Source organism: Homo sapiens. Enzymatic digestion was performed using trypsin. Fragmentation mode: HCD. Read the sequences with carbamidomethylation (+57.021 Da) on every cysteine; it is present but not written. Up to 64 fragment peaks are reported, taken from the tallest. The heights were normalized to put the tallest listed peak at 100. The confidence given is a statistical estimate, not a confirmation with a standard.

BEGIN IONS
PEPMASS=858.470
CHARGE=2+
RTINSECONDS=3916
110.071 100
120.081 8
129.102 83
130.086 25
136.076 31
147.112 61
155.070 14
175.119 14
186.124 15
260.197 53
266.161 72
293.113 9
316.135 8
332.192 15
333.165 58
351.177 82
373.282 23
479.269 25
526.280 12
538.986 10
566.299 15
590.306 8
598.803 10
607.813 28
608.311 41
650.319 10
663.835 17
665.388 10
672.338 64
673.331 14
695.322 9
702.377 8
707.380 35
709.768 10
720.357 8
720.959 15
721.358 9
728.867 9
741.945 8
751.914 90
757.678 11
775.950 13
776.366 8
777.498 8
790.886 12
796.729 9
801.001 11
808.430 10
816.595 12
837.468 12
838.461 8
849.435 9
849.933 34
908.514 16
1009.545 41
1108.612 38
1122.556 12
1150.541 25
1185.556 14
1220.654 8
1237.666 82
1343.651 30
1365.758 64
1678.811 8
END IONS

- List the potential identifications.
  #1 NVHKEVTATAYEIIK | 99%

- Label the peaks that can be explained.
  {"110.071": "imm(H)", "129.102": "y1-H2O", "130.086": "y1-NH3", "136.076": "imm(Y)", "147.112": "y1", "186.124": "a2", "260.197": "y2", "266.161": "internal HK", "293.113": "internal YE", "333.165": "b3-H2O", "351.177": "b3", "373.282": "y3", "479.269": "b4", "526.280": "b10(2+)", "590.306": "b5-H2O", "598.803": "b11-H2O(2+)", "607.813": "b11(2+)", "608.311": "b5", "665.388": "y5", "672.338": "b12(2+)", "707.380": "b6", "720.357": "b13-NH3(2+)", "728.867": "b13(2+)", "751.914": "y13(2+)", "808.430": "b7", "837.468": "y7", "908.514": "y8", "1009.545": "y9", "1108.612": "y10", "1220.654": "y11-NH3", "1237.666": "y11", "1343.651": "b12", "1365.758": "y12"}